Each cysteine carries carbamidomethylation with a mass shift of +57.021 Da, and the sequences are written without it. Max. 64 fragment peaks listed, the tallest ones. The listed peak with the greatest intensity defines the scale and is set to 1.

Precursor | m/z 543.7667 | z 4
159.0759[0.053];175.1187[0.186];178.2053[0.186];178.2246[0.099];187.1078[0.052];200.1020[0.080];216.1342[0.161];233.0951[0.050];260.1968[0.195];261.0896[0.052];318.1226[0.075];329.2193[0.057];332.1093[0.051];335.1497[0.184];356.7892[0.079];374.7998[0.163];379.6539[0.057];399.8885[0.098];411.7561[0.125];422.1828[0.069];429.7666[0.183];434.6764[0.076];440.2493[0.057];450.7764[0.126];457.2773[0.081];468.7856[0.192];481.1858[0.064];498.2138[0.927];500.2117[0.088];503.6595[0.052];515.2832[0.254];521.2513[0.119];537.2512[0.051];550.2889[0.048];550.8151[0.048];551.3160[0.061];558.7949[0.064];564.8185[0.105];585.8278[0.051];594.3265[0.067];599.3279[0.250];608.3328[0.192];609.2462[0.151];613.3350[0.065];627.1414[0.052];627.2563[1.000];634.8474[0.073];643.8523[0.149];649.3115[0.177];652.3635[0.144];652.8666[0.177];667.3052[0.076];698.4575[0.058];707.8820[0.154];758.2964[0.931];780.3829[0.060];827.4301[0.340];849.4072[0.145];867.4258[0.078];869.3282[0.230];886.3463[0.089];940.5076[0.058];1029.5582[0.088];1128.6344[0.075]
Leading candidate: SKIQKLESDVSAQMEYCR (0.99)
Modified residues: only the fixed ones
Matched intensity: 62%
Residues whose order the peaks leave open: S1-K2, K5-L6, E7-D9
Ions assigned:
* 159.0759 = int. SA
* 175.1187 = y1
* 187.1078 = int. VS
* 200.1020 = int. AQ
* 216.1342 = b2
* 233.0951 = int. ME-CO
* 261.0896 = int. ME
* 318.1226 = y2-NH3
* 329.2193 = b3
* 332.1093 = int. ESD
* 335.1497 = y2
* 379.6539 = y5^2+
* 434.6764 = y6-H2O^2+
* 440.2493 = b4-NH3
* 457.2773 = b4
* 481.1858 = y3-NH3
* 498.2138 = y3
* 515.2832 = b9^2+
* 564.8185 = b10^2+
* 599.3279 = b11-H2O^2+
* 608.3328 = b11^2+
* 609.2462 = y4-H2O
* 627.2563 = y4
* 634.8474 = b12-H2O^2+
* 643.8523 = b12^2+
* 698.4575 = b6
* 707.8820 = b13^2+
* 758.2964 = y5
* 869.3282 = y6-NH3
* 1029.5582 = b9
* 1128.6344 = b10

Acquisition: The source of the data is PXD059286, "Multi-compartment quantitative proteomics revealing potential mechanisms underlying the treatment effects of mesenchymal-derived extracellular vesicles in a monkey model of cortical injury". This one is from Macaca mulatta. Recorded for this sample: material: depleted plasma; health: cortical injury of primary motor cortex; time: 14 days after injury (before second infusion). The proteins underwent trypsin digestion. Fragmentation by HCD; spectra measured on Orbitrap Fusion Lumos.